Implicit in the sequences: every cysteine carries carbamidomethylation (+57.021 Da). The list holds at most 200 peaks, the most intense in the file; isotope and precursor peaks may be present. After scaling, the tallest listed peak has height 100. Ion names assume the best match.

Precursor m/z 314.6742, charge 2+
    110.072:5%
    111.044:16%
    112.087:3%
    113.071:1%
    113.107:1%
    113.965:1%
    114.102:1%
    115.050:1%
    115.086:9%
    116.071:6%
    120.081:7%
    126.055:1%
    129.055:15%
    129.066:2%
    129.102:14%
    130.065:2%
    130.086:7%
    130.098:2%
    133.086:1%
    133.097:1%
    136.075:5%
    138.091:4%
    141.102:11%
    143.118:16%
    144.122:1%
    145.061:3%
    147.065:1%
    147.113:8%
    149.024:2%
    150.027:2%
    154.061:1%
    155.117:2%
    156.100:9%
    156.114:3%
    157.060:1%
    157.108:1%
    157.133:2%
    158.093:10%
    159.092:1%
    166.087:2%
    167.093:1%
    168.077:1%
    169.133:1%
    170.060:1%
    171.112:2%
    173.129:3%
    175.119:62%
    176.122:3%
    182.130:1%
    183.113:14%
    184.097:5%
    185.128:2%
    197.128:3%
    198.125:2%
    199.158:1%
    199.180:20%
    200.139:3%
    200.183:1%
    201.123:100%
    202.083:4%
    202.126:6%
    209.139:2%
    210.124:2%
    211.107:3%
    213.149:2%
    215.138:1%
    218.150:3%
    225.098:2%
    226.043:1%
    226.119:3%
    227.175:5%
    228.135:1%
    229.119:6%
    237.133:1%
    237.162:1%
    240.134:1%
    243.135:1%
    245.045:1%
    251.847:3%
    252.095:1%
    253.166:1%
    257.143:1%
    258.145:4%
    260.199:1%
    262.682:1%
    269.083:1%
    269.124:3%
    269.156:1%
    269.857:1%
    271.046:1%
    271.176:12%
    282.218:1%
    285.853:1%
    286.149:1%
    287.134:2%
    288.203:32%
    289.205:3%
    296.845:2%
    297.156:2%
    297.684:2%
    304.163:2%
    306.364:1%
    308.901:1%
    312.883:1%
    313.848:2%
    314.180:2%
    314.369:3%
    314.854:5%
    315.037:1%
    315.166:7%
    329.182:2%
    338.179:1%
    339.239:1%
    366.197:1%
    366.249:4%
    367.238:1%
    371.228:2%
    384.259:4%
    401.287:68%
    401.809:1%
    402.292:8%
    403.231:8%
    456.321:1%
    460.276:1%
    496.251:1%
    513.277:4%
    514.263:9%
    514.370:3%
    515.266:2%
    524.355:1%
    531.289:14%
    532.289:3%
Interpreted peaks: y1 = 147.113 | y2 = 218.150 | y5 = 403.231 | b2 = 129.066 | b3 = 226.119 | b4 = 297.156 | y1-H2O = 129.102 | y1-NH3 = 130.086 | y2-H2O = 200.139 | y2-NH3 = 201.123 | y3-NH3 = 258.145 | a3 = 198.125 | int. APA = 240.134 | y2-NH3+i = 202.126
Peptide: GAPAGGAK (prob. 0.95)
Modifications: none; Formula: C26H45N9O9; Share of listed intensity explained: 23%; Source protein: Neuron navigator 1 (NAV1, G1U5Y9); Protein positions: 37-44; Species: Oryctolagus cuniculus

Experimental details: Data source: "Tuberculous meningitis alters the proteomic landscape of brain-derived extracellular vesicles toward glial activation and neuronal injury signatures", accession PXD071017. Sample origin: Oryctolagus cuniculus. Sample conditions: material: brain-derived extracellular vesicles. The proteins underwent trypsin digestion. Measurements were performed with Orbitrap Exploris 240 as the instrument.